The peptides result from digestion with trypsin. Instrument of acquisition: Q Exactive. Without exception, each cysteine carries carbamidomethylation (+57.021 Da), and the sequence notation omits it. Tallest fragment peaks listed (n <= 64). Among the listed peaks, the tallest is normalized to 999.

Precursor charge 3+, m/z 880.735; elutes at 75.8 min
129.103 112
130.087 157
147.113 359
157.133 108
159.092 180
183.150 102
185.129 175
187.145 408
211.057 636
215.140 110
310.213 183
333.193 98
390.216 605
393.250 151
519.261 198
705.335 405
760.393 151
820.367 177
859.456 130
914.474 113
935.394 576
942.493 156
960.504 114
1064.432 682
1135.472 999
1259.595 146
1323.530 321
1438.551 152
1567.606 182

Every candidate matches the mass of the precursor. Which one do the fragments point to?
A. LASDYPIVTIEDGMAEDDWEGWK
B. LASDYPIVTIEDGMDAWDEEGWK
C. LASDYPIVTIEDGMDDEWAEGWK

Candidate A: LASDYPIVTIEDGMAEDDWEGWK.

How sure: confident
Peaks accounted for: y1-H2O (129.103) | y1-NH3 (130.087) | y1 (147.113) | a2 (157.133) | Imm-W (159.092) | b2 (185.129) | int TI-CO (187.145) | int TI (215.140) | int PIV (310.213) | y2 (333.193) | y3 (390.216) | y4 (519.261) | y5 (705.335) | b7 (760.393) | y6 (820.367) | b8 (859.456) | y7 (935.394) | b9-H2O (942.493) | b9 (960.504) | y8 (1064.432) | y9 (1135.472) | y11 (1323.530) | y12 (1438.551) | y13 (1567.606)